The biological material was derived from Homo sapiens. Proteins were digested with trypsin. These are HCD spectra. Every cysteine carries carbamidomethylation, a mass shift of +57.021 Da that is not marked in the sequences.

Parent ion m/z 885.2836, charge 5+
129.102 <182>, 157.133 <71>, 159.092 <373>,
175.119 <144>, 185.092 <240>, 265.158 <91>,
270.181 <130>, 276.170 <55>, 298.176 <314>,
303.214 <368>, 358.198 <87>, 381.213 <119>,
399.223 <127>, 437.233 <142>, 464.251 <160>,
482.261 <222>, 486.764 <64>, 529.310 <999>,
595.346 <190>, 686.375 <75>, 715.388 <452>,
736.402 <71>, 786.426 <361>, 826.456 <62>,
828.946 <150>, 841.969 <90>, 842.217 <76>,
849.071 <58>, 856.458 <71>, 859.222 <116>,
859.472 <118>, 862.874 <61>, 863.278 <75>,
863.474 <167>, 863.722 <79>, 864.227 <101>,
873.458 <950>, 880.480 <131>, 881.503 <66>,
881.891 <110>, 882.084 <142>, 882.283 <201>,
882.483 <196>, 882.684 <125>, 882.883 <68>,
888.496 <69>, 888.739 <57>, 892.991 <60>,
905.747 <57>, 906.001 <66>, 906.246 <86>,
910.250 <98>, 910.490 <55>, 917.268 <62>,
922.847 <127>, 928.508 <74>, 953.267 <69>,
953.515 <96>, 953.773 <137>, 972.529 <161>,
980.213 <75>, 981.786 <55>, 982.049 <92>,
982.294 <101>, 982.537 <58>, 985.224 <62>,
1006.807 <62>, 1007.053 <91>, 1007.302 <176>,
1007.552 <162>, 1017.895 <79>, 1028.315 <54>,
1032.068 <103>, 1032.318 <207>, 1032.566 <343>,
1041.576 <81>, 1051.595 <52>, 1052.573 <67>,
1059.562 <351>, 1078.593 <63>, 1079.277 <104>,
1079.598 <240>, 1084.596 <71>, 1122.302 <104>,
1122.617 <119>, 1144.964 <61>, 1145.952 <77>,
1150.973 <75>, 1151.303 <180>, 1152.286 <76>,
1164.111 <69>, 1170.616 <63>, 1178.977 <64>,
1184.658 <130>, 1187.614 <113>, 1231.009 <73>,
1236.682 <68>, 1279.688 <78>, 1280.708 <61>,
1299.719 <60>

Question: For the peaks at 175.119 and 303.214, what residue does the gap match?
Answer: For a gap of 128.095, the match is lysine (K), with residue mass 128.095.

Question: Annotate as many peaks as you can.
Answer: y1 at 175.119; y2 at 303.214; y4 at 529.310; y4++ at 265.158; y5 at 715.388; y5++ at 358.198; y6 at 786.426; y7 at 873.458; y7++ at 437.233; y8 at 972.529; y8++ at 486.764; y9 at 1059.562; y10 at 1187.614; y12++ at 686.375; y14++ at 828.946; y15++ at 892.991; y16++ at 928.508; y29+++ at 1178.977; b2 at 185.092; b3 at 298.176; b4 at 399.223; b9 at 1051.595; b11 at 1279.688; b21+++ at 856.458; b23+++ at 922.847; b25+++ at 1017.895; b26+++ at 1041.576; b27+++ at 1079.277; b29+++ at 1150.973; b32+++ at 1236.682; b4-H2O at 381.213; b5-H2O at 482.261; b6-H2O at 595.346; a3 at 270.181; parent-NH3^5 at 881.891; int FK at 276.170; imm. W at 159.092; parent-NH3^5 M+1 at 882.084; parent-NH3^5 M+2 at 882.283; parent-NH3^5 M+3 at 882.483; b29+++ M+1 at 1151.303

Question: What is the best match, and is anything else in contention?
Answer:
1) [Acetyl]-AALTTLFKYIDENQDRYIKKLAKWVAIQSVSAWPEKR [high]